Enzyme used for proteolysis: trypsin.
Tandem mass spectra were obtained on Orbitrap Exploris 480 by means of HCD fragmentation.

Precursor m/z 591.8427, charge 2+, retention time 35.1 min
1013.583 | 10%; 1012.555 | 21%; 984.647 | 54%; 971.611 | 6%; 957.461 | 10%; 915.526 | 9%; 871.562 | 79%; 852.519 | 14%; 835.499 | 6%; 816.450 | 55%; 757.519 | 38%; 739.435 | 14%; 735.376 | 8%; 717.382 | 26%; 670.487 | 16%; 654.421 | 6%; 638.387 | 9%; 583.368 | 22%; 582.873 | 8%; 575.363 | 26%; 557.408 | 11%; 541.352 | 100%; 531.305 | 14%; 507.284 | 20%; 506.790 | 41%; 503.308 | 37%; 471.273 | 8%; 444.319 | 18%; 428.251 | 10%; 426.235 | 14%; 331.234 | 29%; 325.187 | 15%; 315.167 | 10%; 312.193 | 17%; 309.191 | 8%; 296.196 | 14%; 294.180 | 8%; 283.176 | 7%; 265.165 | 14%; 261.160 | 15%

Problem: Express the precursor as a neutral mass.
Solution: First m/z − 1.00728, then × 2: 1181.671 Da.

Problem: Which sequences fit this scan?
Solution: AVPVVWWAVR, 0.99

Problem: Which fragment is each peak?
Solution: 531.305 is y4, 717.382 is y5, 816.450 is y6, 915.526 is y7, 506.790 is y8^2
Further peaks fit a co-eluting peptide: TPLNSLLILAK, 2+, precursor 591.88. Ions: 312.193 is b3, 331.234 is y3, 426.235 is b4, 444.319 is y4, 670.487 is y6, 739.435 is b7, 757.519 is y7, 852.519 is b8, 871.562 is y8, 984.647 is y9